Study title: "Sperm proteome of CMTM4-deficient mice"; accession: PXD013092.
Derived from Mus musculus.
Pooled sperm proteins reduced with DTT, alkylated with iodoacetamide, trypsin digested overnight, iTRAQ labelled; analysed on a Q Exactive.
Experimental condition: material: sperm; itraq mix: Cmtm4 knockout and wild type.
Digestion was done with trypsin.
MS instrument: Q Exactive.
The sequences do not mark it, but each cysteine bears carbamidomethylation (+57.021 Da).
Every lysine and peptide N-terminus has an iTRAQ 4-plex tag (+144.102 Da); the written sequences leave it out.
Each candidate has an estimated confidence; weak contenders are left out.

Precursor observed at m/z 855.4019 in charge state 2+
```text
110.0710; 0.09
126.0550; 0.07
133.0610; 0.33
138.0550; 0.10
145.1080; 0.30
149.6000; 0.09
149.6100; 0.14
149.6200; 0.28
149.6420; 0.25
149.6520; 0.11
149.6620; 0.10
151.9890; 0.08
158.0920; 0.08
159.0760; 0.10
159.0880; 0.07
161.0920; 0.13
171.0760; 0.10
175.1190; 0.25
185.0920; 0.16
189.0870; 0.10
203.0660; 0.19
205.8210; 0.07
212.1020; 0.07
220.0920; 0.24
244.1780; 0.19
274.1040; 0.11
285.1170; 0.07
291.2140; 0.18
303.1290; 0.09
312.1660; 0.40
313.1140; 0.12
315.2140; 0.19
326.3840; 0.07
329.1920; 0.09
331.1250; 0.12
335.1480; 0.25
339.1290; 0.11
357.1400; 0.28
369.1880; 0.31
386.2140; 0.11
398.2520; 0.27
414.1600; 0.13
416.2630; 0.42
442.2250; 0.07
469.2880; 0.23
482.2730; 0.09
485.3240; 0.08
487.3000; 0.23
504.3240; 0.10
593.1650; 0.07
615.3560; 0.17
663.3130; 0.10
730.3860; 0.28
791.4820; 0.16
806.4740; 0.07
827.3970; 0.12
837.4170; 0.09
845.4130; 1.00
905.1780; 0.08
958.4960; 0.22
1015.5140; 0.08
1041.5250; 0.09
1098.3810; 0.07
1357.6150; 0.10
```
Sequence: VATAQDDITGDGTTSN
Estimated confidence: high, 99%
Chemical formula: C65[13C]3H112N19[15N]O31
Calculated mass: 1708.7873 Da
Mass error: +1.1 ppm
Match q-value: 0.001
Source protein: T-complex protein 1 subunit zeta (Cct6a, P80317)
Position in protein: 80-95
Species: Mus musculus
Neutral mass: 1708.789 Da
Order taken from the database: T9-T14
Peak identities:
```text
110.0710; 0.09 "unknown"
126.0550; 0.07 "unknown"
133.0610; 0.33 "y1"
138.0550; 0.10 "unknown"
145.1080; 0.30 "whole tag"
149.6000; 0.09 "unknown"
149.6100; 0.14 "unknown"
149.6200; 0.28 "unknown"
149.6420; 0.25 "unknown"
149.6520; 0.11 "unknown"
149.6620; 0.10 "unknown"
151.9890; 0.08 "unknown"
158.0920; 0.08 "unknown"
159.0760; 0.10 "internal TG"
159.0880; 0.07 "unknown"
161.0920; 0.13 "internal TS-CO"
171.0760; 0.10 "internal TS-H2O"
175.1190; 0.25 "unknown"
185.0920; 0.16 "unknown"
189.0870; 0.10 "internal TS"
203.0660; 0.19 "y2-NH3"
205.8210; 0.07 "unknown"
212.1020; 0.07 "unknown"
220.0920; 0.24 "y2"
244.1780; 0.19 "b1"
274.1040; 0.11 "internal TGD"
285.1170; 0.07 "unknown"
291.2140; 0.18 "unknown"
303.1290; 0.09 "y3-H2O"
312.1660; 0.40 "unknown"
313.1140; 0.12 "unknown"
315.2140; 0.19 "b2"
326.3840; 0.07 "unknown"
329.1920; 0.09 "unknown"
331.1250; 0.12 "internal TGDG"
335.1480; 0.25 "unknown"
339.1290; 0.11 "unknown"
357.1400; 0.28 "unknown"
369.1880; 0.31 "unknown"
386.2140; 0.11 "unknown"
398.2520; 0.27 "b3-H2O"
414.1600; 0.13 "unknown"
416.2630; 0.42 "b3"
442.2250; 0.07 "unknown"
469.2880; 0.23 "b4-H2O"
482.2730; 0.09 "unknown"
485.3240; 0.08 "unknown"
487.3000; 0.23 "b4"
504.3240; 0.10 "unknown"
593.1650; 0.07 "unknown"
615.3560; 0.17 "b5"
663.3130; 0.10 "unknown"
730.3860; 0.28 "b6"
791.4820; 0.16 "unknown"
806.4740; 0.07 "unknown"
827.3970; 0.12 "b7-H2O"
837.4170; 0.09 "unknown"
845.4130; 1.00 "b7"
905.1780; 0.08 "unknown"
958.4960; 0.22 "b8"
1015.5140; 0.08 "unknown"
1041.5250; 0.09 "b9-H2O"
1098.3810; 0.07 "unknown"
1357.6150; 0.10 "unknown"
```